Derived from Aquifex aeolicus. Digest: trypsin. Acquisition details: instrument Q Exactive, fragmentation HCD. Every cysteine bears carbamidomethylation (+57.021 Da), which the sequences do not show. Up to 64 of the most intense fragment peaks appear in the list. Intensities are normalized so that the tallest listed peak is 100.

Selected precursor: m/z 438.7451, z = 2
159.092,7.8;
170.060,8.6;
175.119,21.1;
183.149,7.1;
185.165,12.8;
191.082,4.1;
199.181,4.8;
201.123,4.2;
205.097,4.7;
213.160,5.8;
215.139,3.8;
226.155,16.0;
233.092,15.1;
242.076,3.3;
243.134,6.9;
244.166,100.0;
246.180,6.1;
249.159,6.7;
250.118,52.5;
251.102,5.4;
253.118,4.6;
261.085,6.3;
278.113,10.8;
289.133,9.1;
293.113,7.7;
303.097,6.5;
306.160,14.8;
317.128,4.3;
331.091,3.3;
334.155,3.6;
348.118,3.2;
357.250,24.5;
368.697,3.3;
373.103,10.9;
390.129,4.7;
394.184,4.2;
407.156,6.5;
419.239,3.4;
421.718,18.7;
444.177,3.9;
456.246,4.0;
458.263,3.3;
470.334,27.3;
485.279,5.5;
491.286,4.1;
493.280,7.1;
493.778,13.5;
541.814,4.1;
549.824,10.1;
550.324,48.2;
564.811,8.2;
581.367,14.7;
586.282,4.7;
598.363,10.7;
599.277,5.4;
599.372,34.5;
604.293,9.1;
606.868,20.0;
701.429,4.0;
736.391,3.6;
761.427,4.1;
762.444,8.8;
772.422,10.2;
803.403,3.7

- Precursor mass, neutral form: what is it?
  Applying (m/z − 1.00728) × 2 yields 875.476 Da.

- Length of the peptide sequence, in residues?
  A total of 7 residues.

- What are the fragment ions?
  244.17: y(2) +PK | 357.25: y(3) +L | 470.33: y(4) +I | 599.37: y(5) +E | 762.44: y(6) +Y | 278.11: b(2) +NY | 407.16: b(3) +E | 226.16: y(2)-H2O | 581.37: y(5)-H2O | 261.09: b(2)-NH3 | 390.13: b(3)-NH3 | 250.12: a(2) | 215.14: internal EI-CO | 243.13: internal EI | 293.11: internal YE

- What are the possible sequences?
  NYEILPK
ID confidence: very strong

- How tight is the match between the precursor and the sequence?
  Computed m/z 438.7449, giving +0.4 ppm error.

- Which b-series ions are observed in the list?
  b2 and b3.